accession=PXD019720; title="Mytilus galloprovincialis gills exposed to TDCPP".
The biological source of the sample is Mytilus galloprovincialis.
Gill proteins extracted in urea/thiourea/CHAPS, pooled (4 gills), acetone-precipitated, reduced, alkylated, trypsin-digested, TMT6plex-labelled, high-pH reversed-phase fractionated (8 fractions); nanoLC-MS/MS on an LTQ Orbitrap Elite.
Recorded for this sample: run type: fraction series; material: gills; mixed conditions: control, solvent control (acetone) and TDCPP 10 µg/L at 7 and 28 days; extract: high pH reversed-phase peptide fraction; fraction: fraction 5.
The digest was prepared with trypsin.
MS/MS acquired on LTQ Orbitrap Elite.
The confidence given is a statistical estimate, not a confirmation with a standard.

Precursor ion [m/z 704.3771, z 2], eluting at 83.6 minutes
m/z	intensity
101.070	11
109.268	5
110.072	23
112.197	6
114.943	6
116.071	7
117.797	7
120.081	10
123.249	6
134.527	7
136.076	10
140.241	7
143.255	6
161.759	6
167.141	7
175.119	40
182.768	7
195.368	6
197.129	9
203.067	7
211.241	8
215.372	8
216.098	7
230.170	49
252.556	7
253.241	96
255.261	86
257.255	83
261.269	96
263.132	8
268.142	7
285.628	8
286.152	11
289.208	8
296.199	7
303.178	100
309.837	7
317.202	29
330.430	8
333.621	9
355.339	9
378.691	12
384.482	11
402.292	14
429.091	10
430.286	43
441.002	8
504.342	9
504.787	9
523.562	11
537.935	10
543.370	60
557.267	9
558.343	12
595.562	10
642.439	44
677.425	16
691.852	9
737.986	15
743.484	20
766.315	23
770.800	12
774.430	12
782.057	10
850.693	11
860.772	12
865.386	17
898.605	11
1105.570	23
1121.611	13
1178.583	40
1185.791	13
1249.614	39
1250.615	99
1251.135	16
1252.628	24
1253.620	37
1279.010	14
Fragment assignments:
m/z 175.12: y1 +R
m/z 303.18: y2 +Q
m/z 766.32: y6
m/z 865.39: y7 +V
m/z 317.20: b1 +(tmt)-S
m/z 430.29: b2 +L
m/z 543.37: b3 +I
m/z 642.44: b4 +V
m/z 743.48: b5 +T
m/z 1105.57: b8 +C(cam)SD
m/z 286.15: y2-NH3
m/z 289.21: a1
m/z 402.29: a2
m/z 101.07: imm(Q)
m/z 230.17: intact tag
Peptide call: (tmt)-SLIVTC(cam)SDQR [99%]
Theoretical neutral mass: 1406.7391 Da | Explained intensity: 31% | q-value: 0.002 | Protein: Tripartite motif-containing protein 2/3 (MGAL_10B088142, A0A8B6EQ81) | Organism: Mytilus galloprovincialis | Order not fixed by the main ion series: C6-D8